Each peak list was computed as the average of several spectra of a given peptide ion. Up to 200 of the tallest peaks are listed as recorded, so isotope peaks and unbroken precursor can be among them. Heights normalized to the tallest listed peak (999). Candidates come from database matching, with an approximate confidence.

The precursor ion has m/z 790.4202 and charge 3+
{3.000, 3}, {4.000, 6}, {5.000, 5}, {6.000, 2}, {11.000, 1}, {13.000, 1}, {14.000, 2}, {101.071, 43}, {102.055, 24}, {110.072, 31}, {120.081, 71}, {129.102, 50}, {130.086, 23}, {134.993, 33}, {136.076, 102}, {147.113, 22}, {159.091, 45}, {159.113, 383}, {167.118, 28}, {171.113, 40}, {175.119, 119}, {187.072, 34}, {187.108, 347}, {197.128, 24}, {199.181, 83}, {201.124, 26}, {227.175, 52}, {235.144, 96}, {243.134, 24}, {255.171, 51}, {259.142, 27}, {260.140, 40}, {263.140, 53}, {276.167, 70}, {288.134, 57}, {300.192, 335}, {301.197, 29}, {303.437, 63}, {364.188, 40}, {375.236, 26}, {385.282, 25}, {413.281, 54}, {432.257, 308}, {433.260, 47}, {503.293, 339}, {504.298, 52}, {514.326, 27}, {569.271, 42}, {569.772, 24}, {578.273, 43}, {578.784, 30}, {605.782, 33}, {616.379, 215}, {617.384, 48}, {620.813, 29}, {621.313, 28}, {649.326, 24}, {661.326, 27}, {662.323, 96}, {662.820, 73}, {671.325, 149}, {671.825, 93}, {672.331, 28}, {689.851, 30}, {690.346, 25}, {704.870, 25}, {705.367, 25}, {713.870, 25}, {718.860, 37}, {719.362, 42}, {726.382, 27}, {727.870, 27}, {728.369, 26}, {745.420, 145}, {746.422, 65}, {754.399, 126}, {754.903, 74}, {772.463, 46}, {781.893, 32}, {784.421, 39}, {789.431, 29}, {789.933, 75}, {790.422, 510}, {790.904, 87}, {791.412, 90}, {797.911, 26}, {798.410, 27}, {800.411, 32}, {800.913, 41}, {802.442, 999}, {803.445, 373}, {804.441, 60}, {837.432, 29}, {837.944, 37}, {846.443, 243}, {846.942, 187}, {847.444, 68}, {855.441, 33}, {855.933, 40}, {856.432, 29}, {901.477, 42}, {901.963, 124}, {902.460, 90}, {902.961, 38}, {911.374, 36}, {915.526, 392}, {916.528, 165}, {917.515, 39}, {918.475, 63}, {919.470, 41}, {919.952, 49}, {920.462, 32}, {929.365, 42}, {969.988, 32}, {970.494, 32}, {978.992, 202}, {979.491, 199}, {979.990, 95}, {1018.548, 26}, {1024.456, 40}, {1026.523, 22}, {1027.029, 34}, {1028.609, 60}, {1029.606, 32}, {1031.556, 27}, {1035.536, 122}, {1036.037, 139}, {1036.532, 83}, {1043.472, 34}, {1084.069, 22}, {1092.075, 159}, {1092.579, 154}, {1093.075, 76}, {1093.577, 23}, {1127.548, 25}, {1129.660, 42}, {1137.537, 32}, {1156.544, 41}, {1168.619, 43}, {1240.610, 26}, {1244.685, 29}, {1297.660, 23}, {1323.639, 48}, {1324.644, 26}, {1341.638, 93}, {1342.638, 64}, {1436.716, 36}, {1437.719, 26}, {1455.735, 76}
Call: SVLITQQHW(diox)DTLIGELAGVTR (confident, 99%)
Modified residues: dioxidation on W9
Assignments:
101.071  immonium Q
102.055  immonium E
110.072  immonium H
159.091  immonium W
159.113  a2+
171.113  internal-IG
175.119  y1+
187.072  internal-GE
187.108  b2+
199.181  internal-LI-CO
201.124  internal-VT
227.175  internal-LI
243.134  internal-EL
259.142  y2-NH3+
276.167  y2+
300.192  b3+
301.197  b3+ isotope
375.236  y3+
432.257  y4+
433.260  y4+ isotope
503.293  y5+
504.298  y5+ isotope
514.326  b5+
616.379  y6+
617.384  y6+ isotope
662.323  b11-H2O++
662.820  b11-H2O++ isotope
671.325  b11++
671.825  b11++ isotope
672.331  b11++ 2nd isotope
718.860  b12-H2O++
719.362  b12-NH3++
727.870  b12++
728.369  b12++ isotope
745.420  y7+
746.422  y7+ isotope
790.422  parent+++
800.411  y14++
800.913  y14++ isotope
802.442  y8+
803.445  y8+ isotope
804.441  y8+ 2nd isotope
855.441  y15-H2O++
855.933  y15-NH3++
856.432  y15-NH3++ isotope
915.526  y9+
916.528  y9+ isotope
919.952  y16-NH3++
920.462  y16-NH3++ isotope
969.988  y17-H2O++
970.494  y17-H2O++ isotope
978.992  y17++
979.491  y17++ isotope
979.990  y17++ 2nd isotope
1026.523  y18-H2O++
1027.029  y18-NH3++
1028.609  y10+
1029.606  y10+ isotope
1035.536  y18++
1036.037  y18++ isotope
1036.532  y18++ 2nd isotope
1092.075  y19++
1092.579  y19++ isotope
1093.075  y19++ 2nd isotope
1093.577  y19++ 3rd isotope
1129.660  y11+
1244.685  y12+
1323.639  b11-H2O+
1324.644  b11-H2O+ isotope
1341.638  b11+
1342.638  b11+ isotope
1436.716  b12-H2O+
1437.719  b12-H2O+ isotope

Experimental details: This one is from Escherichia coli. Ions fragmented via HCD.